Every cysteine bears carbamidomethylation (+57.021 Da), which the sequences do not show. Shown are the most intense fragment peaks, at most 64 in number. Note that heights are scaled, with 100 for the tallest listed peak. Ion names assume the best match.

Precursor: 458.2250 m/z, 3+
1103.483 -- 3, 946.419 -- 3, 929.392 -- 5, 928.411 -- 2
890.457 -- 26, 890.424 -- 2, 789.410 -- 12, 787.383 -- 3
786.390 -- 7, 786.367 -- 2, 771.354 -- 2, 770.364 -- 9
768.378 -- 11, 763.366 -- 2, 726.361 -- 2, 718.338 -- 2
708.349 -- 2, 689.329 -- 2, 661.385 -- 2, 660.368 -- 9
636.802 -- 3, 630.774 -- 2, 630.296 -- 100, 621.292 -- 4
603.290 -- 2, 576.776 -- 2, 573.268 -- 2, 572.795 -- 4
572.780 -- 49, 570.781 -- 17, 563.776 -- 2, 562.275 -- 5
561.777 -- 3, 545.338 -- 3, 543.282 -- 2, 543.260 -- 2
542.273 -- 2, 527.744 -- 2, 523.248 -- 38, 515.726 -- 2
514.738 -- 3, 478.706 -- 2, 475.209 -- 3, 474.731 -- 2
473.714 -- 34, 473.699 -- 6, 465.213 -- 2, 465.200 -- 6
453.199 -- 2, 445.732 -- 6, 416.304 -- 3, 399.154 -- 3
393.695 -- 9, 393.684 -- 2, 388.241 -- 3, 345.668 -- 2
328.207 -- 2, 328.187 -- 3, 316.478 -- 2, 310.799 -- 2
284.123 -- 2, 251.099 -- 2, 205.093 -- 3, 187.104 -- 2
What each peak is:
545.34: y4+
660.37: y5+ +D
789.41: y6+ +E
890.46: y7+ +T
445.73: y7++
570.78: y9++ +SY
561.78: y9-H2O++
Putative peptide: TMSYTEDELRK 0.90
Modifications: none | Precursor mass error: +13.9 ppm | Intensity explained: 17% | Bond coverage: 5 of 10 | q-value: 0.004 | Source protein: Adenylate kinase (adk, A0ABY6HNS1) | Location: 201-211 | Organism: Candidatus Lokiarchaeum | Order not shown by the fragments: T1-M2, S3-Y4, E8-K11

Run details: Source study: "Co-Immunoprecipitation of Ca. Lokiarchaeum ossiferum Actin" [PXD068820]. Sample: Candidatus Lokiarchaeum ossiferum. Conditions of this sample: material: formaldehyde-crosslinked cell lysate; treatment: IgG beads (control); extract: immunoprecipitation, on-bead digest. Cleavage enzyme: trypsin. Which instrument? timsTOF HT.